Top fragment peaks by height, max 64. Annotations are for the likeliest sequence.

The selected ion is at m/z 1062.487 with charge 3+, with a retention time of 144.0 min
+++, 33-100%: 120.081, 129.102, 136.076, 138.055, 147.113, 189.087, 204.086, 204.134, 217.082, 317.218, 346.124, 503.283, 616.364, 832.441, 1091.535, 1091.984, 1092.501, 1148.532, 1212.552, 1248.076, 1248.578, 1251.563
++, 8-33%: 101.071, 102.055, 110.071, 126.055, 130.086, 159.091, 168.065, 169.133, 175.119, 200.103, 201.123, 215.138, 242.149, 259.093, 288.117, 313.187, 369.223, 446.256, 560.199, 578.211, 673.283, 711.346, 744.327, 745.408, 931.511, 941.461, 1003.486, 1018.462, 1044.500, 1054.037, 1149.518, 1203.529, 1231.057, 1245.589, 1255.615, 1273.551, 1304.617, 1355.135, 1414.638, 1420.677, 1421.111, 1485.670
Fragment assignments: [(147.113, "y1"), (204.134, "y2"), (317.218, "y3"), (446.256, "y4"), (503.283, "y5"), (616.364, "y6"), (745.408, "y7"), (832.441, "y8"), (931.511, "y9"), (1091.535, "y10"), (1251.563, "y11"), (1414.638, "y12"), (1485.670, "y13"), (1018.462, "y18 2+"), (1091.984, "y19 2+"), (1148.532, "y20 2+"), (1212.552, "y21 2+"), (1248.076, "y22 2+"), (1304.617, "y23 2+"), (1355.135, "y24 2+"), (1420.677, "y25 2+"), (217.082, "b2"), (346.124, "b3"), (578.211, "b5"), (1003.486, "b9"), (129.102, "y1-H2O"), (130.086, "y1-NH3"), (560.199, "b5-H2O"), (673.283, "b6-H2O"), (744.327, "b7-H2O"), (189.087, "a2"), (200.103, "internal-AQ"), (215.138, "internal-TL"), (242.149, "internal-QL"), (259.093, "internal-EE"), (313.187, "internal-LAQ"), (101.071, "immonium Q"), (102.055, "immonium E"), (120.081, "immonium F"), (136.076, "immonium Y"), (1248.578, "y22 2+ M+1")]
Ranked matches:
* SEEMTLAQLFLQSEAAYC(cam)C(cam)VSELGELGK plus a sodium ion in place of a proton (+21.982 Da), site not determined (0.90)
From protein: V-type proton ATPase 116 kDa subunit a 1 (Atp6v0a1, Q9Z1G4)
Precursor neutral mass: 3184.439 Da

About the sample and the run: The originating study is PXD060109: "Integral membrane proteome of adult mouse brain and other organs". This one is from Mus musculus. Conditions of this sample: genotype: wild type; material: forebrain; extract: integral membrane fraction (carbonate-extracted); time: adult. For digestion, trypsin was used.